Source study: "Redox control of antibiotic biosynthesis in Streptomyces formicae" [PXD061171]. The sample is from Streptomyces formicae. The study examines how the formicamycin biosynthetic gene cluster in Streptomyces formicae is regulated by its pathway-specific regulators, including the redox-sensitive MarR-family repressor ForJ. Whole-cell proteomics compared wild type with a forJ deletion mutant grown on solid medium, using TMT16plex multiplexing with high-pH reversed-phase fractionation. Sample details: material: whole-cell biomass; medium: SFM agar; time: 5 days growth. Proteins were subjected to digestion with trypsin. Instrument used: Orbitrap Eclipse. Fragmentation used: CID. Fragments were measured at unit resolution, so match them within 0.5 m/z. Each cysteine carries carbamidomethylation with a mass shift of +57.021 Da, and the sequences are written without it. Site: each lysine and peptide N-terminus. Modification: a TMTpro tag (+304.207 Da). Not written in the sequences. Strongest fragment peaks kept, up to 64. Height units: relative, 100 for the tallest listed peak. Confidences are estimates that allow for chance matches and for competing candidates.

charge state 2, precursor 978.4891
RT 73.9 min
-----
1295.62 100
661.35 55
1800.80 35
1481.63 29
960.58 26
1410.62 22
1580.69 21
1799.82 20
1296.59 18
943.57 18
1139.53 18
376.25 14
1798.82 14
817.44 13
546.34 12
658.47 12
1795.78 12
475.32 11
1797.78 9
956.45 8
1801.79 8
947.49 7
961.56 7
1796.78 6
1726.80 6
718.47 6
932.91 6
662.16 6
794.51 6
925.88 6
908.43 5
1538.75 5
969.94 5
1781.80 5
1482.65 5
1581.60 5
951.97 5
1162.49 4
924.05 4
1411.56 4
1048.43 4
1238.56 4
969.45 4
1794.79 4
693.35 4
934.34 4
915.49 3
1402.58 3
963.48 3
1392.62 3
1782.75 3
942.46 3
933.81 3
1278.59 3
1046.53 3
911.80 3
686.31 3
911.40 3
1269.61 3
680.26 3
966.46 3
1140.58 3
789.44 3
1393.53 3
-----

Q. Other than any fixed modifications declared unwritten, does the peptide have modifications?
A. None.

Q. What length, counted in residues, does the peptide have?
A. 16 residues in total.

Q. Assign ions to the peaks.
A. 693.35 y(6), 794.51 y(7), 908.43 y(8), 1139.53 y(10), 1238.56 y(11), 1295.62 y(12), 1410.62 y(13), 1481.63 y(14), 1580.69 y(15), 376.25 b(1), 475.32 b(2), 661.35 b(4), 718.47 b(5), 817.44 b(6), 1048.43 b(8), 1162.49 b(9), 1538.75 b(13), 1781.80 b(15), 1278.59 y(12)-NH3, 789.44 a(6), 546.34 b(3) or y(5), 969.45 precursor-H2O^2, 662.16 b(4) isotope, 1140.58 y(10) isotope, 1296.59 y(12) isotope, 1411.56 y(13) isotope, 1482.65 y(14) isotope, 1581.60 y(15) isotope, 1782.75 b(15) isotope

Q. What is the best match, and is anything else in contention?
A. AVADGVCANTFGAGWR
Reliability: high
Close rivals: none in contention